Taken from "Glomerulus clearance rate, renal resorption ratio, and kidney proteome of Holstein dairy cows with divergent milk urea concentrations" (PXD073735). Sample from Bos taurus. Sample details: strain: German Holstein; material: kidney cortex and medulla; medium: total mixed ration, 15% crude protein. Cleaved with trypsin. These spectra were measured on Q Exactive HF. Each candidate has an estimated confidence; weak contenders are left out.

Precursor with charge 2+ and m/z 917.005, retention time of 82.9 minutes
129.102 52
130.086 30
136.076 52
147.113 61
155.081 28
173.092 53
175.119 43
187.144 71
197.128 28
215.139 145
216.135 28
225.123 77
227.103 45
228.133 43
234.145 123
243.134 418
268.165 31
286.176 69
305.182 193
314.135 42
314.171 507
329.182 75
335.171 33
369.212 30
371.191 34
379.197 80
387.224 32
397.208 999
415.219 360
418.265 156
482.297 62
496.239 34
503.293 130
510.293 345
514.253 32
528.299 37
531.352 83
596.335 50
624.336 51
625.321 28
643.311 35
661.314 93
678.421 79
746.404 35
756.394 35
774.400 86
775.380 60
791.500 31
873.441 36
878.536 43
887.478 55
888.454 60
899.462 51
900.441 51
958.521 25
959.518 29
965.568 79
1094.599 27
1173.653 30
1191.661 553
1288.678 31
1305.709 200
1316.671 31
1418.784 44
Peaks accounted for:
| m/z | ion |
|---|---|
| 147.113 | y1 +K |
| 234.145 | y2 +S |
| 305.182 | y3 +A |
| 418.265 | y4 +I |
| 531.352 | y5 +I |
| 678.421 | y6 +F |
| 791.500 | y7 +L |
| 878.536 | y8 +S |
| 965.568 | y9 +S |
| 1094.599 | y10 +E |
| 1191.661 | y11 +P |
| 596.335 | y11++ |
| 1305.709 | y12 +N |
| 1418.784 | y13 +L |
| 243.134 | b2 +[Formyl]-TL |
| 314.171 | b3 +A |
| 415.219 | b4 +T |
| 528.299 | b5 +L |
| 129.102 | y1-H2O |
| 130.086 | y1-NH3 |
| 216.135 | y2-H2O |
| 1173.653 | y11-H2O |
| 1288.678 | y12-NH3 |
| 225.123 | b2-H2O |
| 397.208 | b4-H2O |
| 510.293 | b5-H2O |
| 624.336 | b6-H2O |
| 625.321 | b6-NH3 |
| 215.139 | a2 |
| 286.176 | a3 |
| 387.224 | a4 |
| 155.081 | internal-AT-H2O |
| 173.092 | internal-AT |
| 227.103 | internal-PE |
| 228.133 | internal-LN |
| 314.135 | internal-PES |
| 329.182 | internal-TLN |
| 514.253 | internal-PESSL |
Likeliest peptide: [Formyl]-TLATLNPESSLFIIASK
Est. probability: 90%
Also possible: none
Molecular formula: C83H137N19O27
Calculated monoisotopic mass: 1831.9931 Da
Bonds covered: 15 of 16
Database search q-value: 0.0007
Protein's organism: Bos taurus
Residues the ladder does not order: T1-L2